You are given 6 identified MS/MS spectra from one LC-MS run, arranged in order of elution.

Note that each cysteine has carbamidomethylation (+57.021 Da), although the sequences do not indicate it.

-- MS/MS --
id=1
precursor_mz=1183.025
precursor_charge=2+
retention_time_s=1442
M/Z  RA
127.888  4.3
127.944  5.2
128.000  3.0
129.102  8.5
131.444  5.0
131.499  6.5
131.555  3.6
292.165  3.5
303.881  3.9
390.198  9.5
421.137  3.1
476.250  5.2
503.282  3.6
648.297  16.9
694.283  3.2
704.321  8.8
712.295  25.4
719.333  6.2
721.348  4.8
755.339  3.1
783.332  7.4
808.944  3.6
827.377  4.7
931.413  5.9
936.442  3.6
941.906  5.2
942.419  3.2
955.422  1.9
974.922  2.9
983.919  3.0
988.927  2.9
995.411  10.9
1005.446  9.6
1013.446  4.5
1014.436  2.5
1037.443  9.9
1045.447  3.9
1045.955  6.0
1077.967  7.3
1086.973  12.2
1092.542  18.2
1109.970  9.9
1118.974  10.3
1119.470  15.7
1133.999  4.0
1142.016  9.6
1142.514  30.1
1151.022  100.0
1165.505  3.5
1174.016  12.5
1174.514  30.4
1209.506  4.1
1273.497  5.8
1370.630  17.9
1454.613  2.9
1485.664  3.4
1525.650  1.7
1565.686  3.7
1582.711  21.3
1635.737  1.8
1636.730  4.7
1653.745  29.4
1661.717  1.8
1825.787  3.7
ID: KYTM(+15.99)GDAPDYDRSQW(+31.99)LNEK, 90%
Formula: C101H149N27O37S; Theoretical neutral mass: 2364.0328 Da; Share of listed intensity explained: 79%; Neutral mass: 2364.035 Da
Assigned peaks:
| m/z | ion |
|---|---|
| 390.198 | y3 |
| 503.282 | y4 |
| 721.348 | y5 |
| 936.442 | y7 |
| 1092.542 | y8 |
| 1370.630 | y10 |
| 1485.664 | y11 |
| 1582.711 | y12 |
| 1653.745 | y13 |
| 827.377 | y13++ |
| 1825.787 | y15 |
| 1037.443 | y17++ |
| 1118.974 | y18++ |
| 292.165 | b2 |
| 712.295 | b6 |
| 783.332 | b7 |
| 995.411 | b9 |
| 1273.497 | b11 |
| 1045.447 | b17++ |
| 1109.970 | b18++ |
| 129.102 | y1-H2O |
| 704.321 | y5-NH3 |
| 1565.686 | y12-NH3 |
| 1635.737 | y13-H2O |
| 1636.730 | y13-NH3 |
| 1005.446 | y17-CH4SO++ |
| 1086.973 | y18-CH4SO++ |
| 476.250 | b4-CH4SO |
| 648.297 | b6-CH4SO |
| 694.283 | b6-H2O |
| 719.333 | b7-CH4SO |
| 931.413 | b9-CH4SO |
| 1209.506 | b11-CH4SO |
| 755.339 | a7 |
| 1151.022 | parent-CH4SO++ |
| 1174.016 | parent-H2O++ |
| 1174.514 | parent-NH3++ |
| 421.137 | int TM(+15.99)GD |
| 1045.955 | b17++ isotope |
| 1119.470 | y18++ isotope |

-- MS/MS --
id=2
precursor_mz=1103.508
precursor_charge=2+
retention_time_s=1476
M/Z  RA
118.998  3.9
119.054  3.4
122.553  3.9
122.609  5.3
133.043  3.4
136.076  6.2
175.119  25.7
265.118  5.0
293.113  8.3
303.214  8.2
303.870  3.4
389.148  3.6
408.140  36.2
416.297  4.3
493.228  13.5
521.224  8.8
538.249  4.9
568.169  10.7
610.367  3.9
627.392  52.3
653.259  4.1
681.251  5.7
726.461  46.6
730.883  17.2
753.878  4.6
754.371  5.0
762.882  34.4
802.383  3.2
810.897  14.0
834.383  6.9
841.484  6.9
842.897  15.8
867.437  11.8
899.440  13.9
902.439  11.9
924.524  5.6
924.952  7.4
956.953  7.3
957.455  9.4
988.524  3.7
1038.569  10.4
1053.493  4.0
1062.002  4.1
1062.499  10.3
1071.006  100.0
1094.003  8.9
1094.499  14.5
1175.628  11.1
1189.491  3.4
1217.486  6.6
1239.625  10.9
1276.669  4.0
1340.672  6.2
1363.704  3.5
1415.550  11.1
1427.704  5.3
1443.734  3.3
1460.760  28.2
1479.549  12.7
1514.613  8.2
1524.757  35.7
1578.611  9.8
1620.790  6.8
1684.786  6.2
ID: YEDICPSTHNM(+15.99)DVPNIKR with an M+1 precursor, 99%
Formula: C92H145N27O32S2; Theoretical neutral mass: 2203.9990 Da; Share of listed intensity explained: 91%; Neutral mass: 2205.001 Da (M+1 peak)
Assigned peaks:
| m/z | ion |
|---|---|
| 175.119 | y1 |
| 303.214 | y2 |
| 416.297 | y3 |
| 627.392 | y5 |
| 726.461 | y6 |
| 841.484 | y7 |
| 988.524 | y8 |
| 1239.625 | y10 |
| 1340.672 | y11 |
| 1427.704 | y12 |
| 1524.757 | y13 |
| 762.882 | y13++ |
| 1684.786 | y14 |
| 842.897 | y14++ |
| 899.440 | y15++ |
| 956.953 | y16++ |
| 293.113 | b2 |
| 408.140 | b3 |
| 521.224 | b4 |
| 681.251 | b5 |
| 1217.486 | b10 |
| 1479.549 | b12 |
| 1578.611 | b13 |
| 610.367 | y5-NH3 |
| 924.524 | y8-CH4SO |
| 1038.569 | y9-CH4SO |
| 1175.628 | y10-CH4SO |
| 1276.669 | y11-CH4SO |
| 1363.704 | y12-CH4SO |
| 1460.760 | y13-CH4SO |
| 730.883 | y13-CH4SO++ |
| 753.878 | y13-H2O++ |
| 754.371 | y13-NH3++ |
| 1620.790 | y14-CH4SO |
| 810.897 | y14-CH4SO++ |
| 834.383 | y14-NH3++ |
| 867.437 | y15-CH4SO++ |
| 924.952 | y16-CH4SO++ |
| 1415.550 | b12-CH4SO |
| 1514.613 | b13-CH4SO |
| 265.118 | a2 |
| 493.228 | a4 |
| 653.259 | a5 |
| 1189.491 | a10 |
| 1071.006 | parent-CH4SO++ |
| 1094.003 | parent-H2O++ |
| 1094.499 | parent-NH3++ |
| 389.148 | int DIC |
| 133.043 | imm C(cam) |
| 136.076 | imm Y |
| 957.455 | y16++ isotope |

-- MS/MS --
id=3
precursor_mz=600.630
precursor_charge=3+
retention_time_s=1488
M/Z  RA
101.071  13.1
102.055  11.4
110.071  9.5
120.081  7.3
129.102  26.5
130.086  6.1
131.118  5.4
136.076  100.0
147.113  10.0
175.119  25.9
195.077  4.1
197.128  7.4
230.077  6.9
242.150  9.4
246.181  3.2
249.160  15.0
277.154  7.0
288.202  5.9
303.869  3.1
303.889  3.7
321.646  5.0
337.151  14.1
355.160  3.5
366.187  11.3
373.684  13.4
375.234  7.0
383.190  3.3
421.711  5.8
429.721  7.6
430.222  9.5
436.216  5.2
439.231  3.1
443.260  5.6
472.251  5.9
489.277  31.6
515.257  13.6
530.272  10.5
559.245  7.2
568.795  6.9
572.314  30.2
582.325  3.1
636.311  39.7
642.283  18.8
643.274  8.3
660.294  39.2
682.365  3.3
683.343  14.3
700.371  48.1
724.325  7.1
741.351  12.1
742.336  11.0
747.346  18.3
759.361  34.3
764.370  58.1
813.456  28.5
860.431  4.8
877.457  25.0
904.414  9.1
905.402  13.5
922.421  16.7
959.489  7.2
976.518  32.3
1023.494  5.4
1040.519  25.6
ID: DNSKNSLYLQM(+15.99)NSLR with an M+1 precursor, 99%
Formula: C74H123N23O27S; Theoretical neutral mass: 1797.8679 Da; Share of listed intensity explained: 71%; Neutral mass: 1798.868 Da (M+1 peak)
Assigned peaks:
| m/z | ion |
|---|---|
| 175.119 | y1 |
| 288.202 | y2 |
| 375.234 | y3 |
| 489.277 | y4 |
| 636.311 | y5 |
| 764.370 | y6 |
| 877.457 | y7 |
| 439.231 | y7++ |
| 1040.519 | y8 |
| 230.077 | b2 |
| 559.245 | b5 |
| 759.361 | b7 |
| 922.421 | b8 |
| 472.251 | y4-NH3 |
| 572.314 | y5-CH4SO |
| 700.371 | y6-CH4SO |
| 747.346 | y6-NH3 |
| 373.684 | y6-H2O++ |
| 813.456 | y7-CH4SO |
| 860.431 | y7-NH3 |
| 430.222 | y7-H2O++ |
| 976.518 | y8-CH4SO |
| 1023.494 | y8-NH3 |
| 568.795 | y9-NH3++ |
| 741.351 | b7-H2O |
| 742.336 | b7-NH3 |
| 904.414 | b8-H2O |
| 905.402 | b8-NH3 |
| 242.150 | int LQ |
| 249.160 | int LY-CO |
| 277.154 | int LY |
| 443.260 | int KNSL |
| 101.071 | imm Q |
| 136.076 | imm Y |

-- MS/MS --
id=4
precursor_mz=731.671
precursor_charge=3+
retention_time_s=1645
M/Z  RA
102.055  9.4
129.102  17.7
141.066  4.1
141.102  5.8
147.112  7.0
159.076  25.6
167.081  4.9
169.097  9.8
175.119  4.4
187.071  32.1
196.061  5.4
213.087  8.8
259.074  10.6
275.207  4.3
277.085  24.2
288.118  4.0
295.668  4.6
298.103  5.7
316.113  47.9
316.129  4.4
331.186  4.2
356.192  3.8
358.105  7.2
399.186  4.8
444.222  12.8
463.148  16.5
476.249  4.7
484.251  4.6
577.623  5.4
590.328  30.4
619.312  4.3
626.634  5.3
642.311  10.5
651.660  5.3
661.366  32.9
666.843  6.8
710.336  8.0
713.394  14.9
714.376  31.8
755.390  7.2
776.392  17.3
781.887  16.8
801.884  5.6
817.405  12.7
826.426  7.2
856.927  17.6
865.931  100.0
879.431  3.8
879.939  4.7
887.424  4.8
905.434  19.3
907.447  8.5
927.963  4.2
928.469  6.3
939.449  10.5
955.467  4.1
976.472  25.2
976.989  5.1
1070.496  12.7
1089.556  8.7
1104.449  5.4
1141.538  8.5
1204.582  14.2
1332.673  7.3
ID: DAEM(+15.99)PATEKDLAEDAPW(+31.99)KK, 90%
Formula: C93H145N23O36S; Theoretical neutral mass: 2191.9943 Da; Share of listed intensity explained: 78%; Neutral mass: 2191.991 Da
Assigned peaks:
| m/z | ion |
|---|---|
| 147.112 | y1 |
| 275.207 | y2 |
| 590.328 | y4 |
| 295.668 | y4++ |
| 661.366 | y5 |
| 331.186 | y5++ |
| 776.392 | y6 |
| 905.434 | y7 |
| 976.472 | y8 |
| 1089.556 | y9 |
| 1204.582 | y10 |
| 1332.673 | y11 |
| 666.843 | y11++ |
| 781.887 | y13++ |
| 817.405 | y14++ |
| 865.931 | y15++ |
| 939.449 | y16++ |
| 626.634 | y16+++ |
| 187.071 | b2 |
| 316.113 | b3 |
| 463.148 | b4 |
| 1104.449 | b10 |
| 129.102 | y1-H2O |
| 476.249 | y3-NH3 |
| 887.424 | y7-H2O |
| 856.927 | y15-H2O++ |
| 907.447 | y16-CH4SO++ |
| 298.103 | b3-H2O |
| 159.076 | a2 |
| 288.118 | a3 |
| 710.336 | parent-CH4SO+++ |
| 141.102 | int PA-CO |
| 169.097 | int PA |
| 259.074 | int EM(+15.99)-H2O |
| 277.085 | int EM(+15.99) |
| 316.129 | int PW(+31.99) |
| 399.186 | int PATE |
| 444.222 | int PW(+31.99)K |
| 642.311 | int PATEKD |
| 102.055 | imm E |

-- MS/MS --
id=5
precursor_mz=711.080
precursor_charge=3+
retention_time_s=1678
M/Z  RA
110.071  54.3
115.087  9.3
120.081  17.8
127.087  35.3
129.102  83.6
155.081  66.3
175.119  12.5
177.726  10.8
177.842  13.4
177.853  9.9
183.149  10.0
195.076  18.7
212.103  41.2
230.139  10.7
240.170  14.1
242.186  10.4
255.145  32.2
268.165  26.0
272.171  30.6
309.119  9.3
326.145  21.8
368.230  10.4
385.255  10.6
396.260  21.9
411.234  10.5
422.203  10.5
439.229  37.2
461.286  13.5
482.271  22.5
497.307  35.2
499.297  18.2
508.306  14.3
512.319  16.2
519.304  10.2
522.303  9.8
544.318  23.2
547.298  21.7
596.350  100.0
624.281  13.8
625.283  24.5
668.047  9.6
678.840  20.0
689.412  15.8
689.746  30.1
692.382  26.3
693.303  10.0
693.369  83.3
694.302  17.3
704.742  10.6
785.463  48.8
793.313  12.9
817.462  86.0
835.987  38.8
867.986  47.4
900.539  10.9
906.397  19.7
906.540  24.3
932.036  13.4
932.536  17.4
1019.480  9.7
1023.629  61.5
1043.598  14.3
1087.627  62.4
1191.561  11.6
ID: GPLKTPIAAGHPSM(+15.99)NLLLRK with an M+1 precursor, 85%
Formula: C95H164N28O25S; Theoretical neutral mass: 2129.2143 Da; Share of listed intensity explained: 53%; Neutral mass: 2130.218 Da (M+1 peak)
Assigned peaks:
| m/z | ion |
|---|---|
| 1087.627 | y9 |
| 544.318 | y9++ |
| 817.462 | y15++ |
| 867.986 | y16++ |
| 932.036 | y17++ |
| 155.081 | b2 |
| 268.165 | b3 |
| 396.260 | b4 |
| 497.307 | b5 |
| 906.540 | b10 |
| 1043.598 | b11 |
| 522.303 | b11++ |
| 129.102 | y1-H2O |
| 1023.629 | y9-CH4SO |
| 512.319 | y9-CH4SO++ |
| 785.463 | y15-CH4SO++ |
| 835.987 | y16-CH4SO++ |
| 127.087 | a2 |
| 240.170 | a3 |
| 689.412 | parent-CH4SO+++ |
| 704.742 | parent-H2O+++ |
| 547.298 | int PIAAGH |
| 110.071 | imm H |
| 689.746 | parent-CH4SO+++ isotope |
| 932.536 | y17++ isotope |

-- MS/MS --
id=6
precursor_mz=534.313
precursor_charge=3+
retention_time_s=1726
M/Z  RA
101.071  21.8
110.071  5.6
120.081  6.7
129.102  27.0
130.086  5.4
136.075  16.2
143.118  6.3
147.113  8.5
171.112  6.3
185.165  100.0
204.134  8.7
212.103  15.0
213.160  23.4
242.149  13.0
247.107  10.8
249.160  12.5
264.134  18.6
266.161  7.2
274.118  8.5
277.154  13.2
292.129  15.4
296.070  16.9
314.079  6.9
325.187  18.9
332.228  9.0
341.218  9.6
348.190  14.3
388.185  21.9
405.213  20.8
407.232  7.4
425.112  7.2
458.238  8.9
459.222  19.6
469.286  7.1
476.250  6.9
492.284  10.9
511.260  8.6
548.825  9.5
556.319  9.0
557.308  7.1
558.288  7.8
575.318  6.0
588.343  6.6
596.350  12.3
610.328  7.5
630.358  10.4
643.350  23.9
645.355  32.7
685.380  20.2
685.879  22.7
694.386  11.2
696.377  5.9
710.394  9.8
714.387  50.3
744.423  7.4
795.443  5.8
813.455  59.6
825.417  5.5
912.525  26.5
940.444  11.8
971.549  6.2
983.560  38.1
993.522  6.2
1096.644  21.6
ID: VIQYLAVVASSHKGK with an M+1 precursor, 99%
Formula: C73H122N20O20; Theoretical neutral mass: 1598.9144 Da; Share of listed intensity explained: 72%; Neutral mass: 1599.917 Da (M+1 peak)
Assigned peaks:
| m/z | ion |
|---|---|
| 147.113 | y1 |
| 204.134 | y2 |
| 332.228 | y3 |
| 469.286 | y4 |
| 556.319 | y5 |
| 643.350 | y6 |
| 714.387 | y7 |
| 813.455 | y8 |
| 407.232 | y8++ |
| 912.525 | y9 |
| 983.560 | y10 |
| 492.284 | y10++ |
| 1096.644 | y11 |
| 548.825 | y11++ |
| 630.358 | y12++ |
| 694.386 | y13++ |
| 213.160 | b2 |
| 341.218 | b3 |
| 129.102 | y1-H2O |
| 130.086 | y1-NH3 |
| 696.377 | y7-H2O |
| 795.443 | y8-H2O |
| 685.380 | y13-H2O++ |
| 685.879 | y13-NH3++ |
| 185.165 | a2 |
| 143.118 | int AV-CO |
| 171.112 | int AV |
| 242.149 | int IQ |
| 249.160 | int YL-CO |
| 264.134 | int QY-CO |
| 266.161 | int HK |
| 277.154 | int YL |
| 292.129 | int QY |
| 348.190 | int YLA |
| 405.213 | int IQY |
| 476.250 | int QYLA |
| 101.071 | imm Q |
| 110.071 | imm H |
| 136.075 | imm Y |

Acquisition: The sample was taken from Homo sapiens. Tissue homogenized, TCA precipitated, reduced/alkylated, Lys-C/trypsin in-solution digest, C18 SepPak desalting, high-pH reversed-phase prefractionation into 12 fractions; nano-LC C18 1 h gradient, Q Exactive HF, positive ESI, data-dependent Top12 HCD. Sample conditions: material: right atrium biopsy; clinical group: mitral valve regurgitation; fraction: 8. Digested with trypsin. Precursors were fragmented using HCD.